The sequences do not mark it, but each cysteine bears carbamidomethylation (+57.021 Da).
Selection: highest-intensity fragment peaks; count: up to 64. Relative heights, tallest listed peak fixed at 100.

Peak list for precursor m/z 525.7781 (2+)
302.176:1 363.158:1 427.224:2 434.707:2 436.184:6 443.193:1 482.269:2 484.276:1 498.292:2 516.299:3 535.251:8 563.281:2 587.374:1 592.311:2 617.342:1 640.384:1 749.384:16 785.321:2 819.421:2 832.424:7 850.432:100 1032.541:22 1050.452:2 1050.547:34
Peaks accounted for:
m/z 850.432: y6
m/z 1050.547: parent
m/z 749.384: y5
m/z 535.251: y4
m/z 832.424: y6-H2O
m/z 436.184: y3
m/z 516.299: b4
m/z 498.292: b4-H2O
m/z 482.269: y7 2+
m/z 302.176: b3
Putative IDs: {"SITK[+86.0368]VCEK": 0.90}
PTMs: hydroxyisobutyrylation on K4
Theoretical neutral mass: 1049.5427 Da
Error: -1.0 ppm
Bonds covered: 5 of 7
Source protein: GTPase IMAP family member 4 (Gimap4, Q99JY3)
Taxon: Mus musculus
Neutral mass: 1049.542 Da
Residues the ladder does not order: C6-K8

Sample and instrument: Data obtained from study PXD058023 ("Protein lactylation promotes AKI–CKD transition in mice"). organism=Mus musculus. Sample conditions: material: kidney. The protein sample was treated with trypsin for digestion. Instrument for these spectra: timsTOF Pro. These are deconvoluted peaks, so an ion of higher charge, the precursor included, can appear at its 1+ m/z.